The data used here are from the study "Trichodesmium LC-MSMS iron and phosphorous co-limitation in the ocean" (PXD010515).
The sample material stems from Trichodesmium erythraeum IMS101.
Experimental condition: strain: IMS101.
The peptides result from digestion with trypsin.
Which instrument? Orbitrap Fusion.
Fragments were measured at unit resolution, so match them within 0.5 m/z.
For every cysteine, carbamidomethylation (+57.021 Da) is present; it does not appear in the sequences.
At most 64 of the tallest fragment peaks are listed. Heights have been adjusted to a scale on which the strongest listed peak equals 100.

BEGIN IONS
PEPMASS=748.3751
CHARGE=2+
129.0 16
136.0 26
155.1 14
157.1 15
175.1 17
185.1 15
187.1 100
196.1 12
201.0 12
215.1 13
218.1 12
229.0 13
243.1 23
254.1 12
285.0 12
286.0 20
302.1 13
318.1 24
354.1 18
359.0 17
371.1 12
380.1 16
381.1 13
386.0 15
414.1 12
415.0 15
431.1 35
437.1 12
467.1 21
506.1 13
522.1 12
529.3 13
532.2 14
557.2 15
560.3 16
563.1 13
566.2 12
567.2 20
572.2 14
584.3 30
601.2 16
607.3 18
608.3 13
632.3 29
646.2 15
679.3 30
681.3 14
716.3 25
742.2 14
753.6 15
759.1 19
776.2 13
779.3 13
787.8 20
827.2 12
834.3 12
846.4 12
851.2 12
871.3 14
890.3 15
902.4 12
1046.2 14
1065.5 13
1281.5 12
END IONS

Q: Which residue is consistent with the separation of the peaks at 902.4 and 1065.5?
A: A gap of 163.1 fits tyrosine (Y), residue mass 163.1.

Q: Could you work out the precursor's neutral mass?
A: Using (m/z − 1.00728) × 2, the mass is 1494.736 Da.

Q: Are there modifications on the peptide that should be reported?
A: No.

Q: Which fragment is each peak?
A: y3 318.1 | y6 601.2 | y7 716.3 | y8 902.4 | y9 1065.5 | y11 1281.5 | b2 215.1 | b3 302.1 | y1-18 129.0 | y6-17 584.3 | a2 187.1 | a5 566.2 | y4-17 or b4-17 414.1 | b4 or y4 431.1 | Imm-Y 136.0

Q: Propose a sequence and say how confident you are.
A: TLSEYWDGLLNGK [99%]